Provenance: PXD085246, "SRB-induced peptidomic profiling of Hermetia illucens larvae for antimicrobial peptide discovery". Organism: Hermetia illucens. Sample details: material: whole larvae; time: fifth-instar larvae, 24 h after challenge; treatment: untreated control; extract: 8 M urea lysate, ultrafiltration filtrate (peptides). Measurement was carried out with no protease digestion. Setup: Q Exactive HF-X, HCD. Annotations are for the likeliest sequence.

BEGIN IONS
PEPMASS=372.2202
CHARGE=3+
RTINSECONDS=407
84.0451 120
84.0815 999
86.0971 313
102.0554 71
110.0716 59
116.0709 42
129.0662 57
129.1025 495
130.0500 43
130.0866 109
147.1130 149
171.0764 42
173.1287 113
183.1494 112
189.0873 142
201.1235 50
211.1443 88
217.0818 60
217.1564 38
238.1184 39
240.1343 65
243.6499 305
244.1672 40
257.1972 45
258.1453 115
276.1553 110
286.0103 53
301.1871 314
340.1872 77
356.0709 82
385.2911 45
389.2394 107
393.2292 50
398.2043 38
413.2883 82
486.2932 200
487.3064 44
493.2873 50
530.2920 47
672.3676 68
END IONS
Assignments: y1 147.1130; y2 276.1553; y3 389.2394; y4 486.2932; y4 2+ 243.6499; b2 217.0818; b5 530.2920; y1-H2O 129.1025; y1-NH3 130.0866; y2-H2O 258.1453; a2 189.0873; internal PLE 340.1872; internal KKGV 413.2883; immonium E-H2O 84.0451; immonium K-NH3 84.0815; immonium L/I 86.0971; immonium E 102.0554
Rank 1: SEKKGVPLEK
Probability correct: 0.99
Elemental formula: C49H87N13O16
Monoisotopic mass: 1113.6394 Da
Precursor error: -0.5 ppm
Explained intensity: 69%
Backbone bonds with an ion: 6 of 9
Taxon: Hermetia illucens
Observed mass: 1113.639 Da
Order not fixed by the main ion series: S1-E2, K3-G5